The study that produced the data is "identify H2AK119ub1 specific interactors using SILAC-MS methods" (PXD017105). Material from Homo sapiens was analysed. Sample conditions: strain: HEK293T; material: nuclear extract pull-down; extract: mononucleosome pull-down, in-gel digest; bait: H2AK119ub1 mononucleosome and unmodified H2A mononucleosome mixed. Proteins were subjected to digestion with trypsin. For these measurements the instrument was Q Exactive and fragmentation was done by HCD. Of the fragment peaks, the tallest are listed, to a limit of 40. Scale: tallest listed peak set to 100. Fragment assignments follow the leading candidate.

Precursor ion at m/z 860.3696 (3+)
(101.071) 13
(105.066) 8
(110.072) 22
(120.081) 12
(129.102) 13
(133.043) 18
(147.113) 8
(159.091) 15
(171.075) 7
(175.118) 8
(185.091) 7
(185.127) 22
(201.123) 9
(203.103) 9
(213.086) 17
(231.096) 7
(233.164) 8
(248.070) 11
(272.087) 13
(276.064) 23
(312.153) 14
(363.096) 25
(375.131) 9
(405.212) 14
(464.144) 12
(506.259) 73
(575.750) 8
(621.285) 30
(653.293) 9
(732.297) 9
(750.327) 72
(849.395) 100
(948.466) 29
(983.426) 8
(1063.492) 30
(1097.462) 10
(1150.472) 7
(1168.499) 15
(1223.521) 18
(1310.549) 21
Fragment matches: y1 +R[Label:13C(6)15N(4)] at 185.127, y3 +GY at 405.212, y4 +T at 506.259, y5 +D at 621.285, y6 +E at 750.327, y7 +V at 849.395, y8 +V at 948.466, y9 +D at 1063.492, y10 +C[Carbamidomethyl] at 1223.521, y11 +S at 1310.549, b2 +ET at 231.096, b8 at 983.426, b9 +N at 1097.462, b10 +A at 1168.499, b2-H2O at 213.086, b3-H2O at 312.153, b10-H2O(2+) at 575.750, a2 at 203.103, internal TV at 201.123, internal SC[Carbamidomethyl] at 248.070, internal C[Carbamidomethyl]D at 276.064, internal SC[Carbamidomethyl]D at 363.096, internal C[Carbamidomethyl]DV at 375.131, internal TSC[Carbamidomethyl]D at 464.144, imm H at 110.072, imm C(cam) at 133.043, imm W at 159.091
Top candidate: ETVWHTNDNATSC[Carbamidomethyl]DVVEDTGYR[Label:13C(6)15N(4)]
How sure: 0.99
Modifications: carbamidomethylation on C13 and a heavy SILAC label on R22; Precursor error: -1.4 ppm; Protein match: Cytosolic carboxypeptidase 1 (AGTPBP1, Q9UPW5); Residues: 1034-1055; Organism: Homo sapiens; Observed mass: 2578.087 Da; Stretches of unproven order: E1-T2, V3-D8, G20-Y21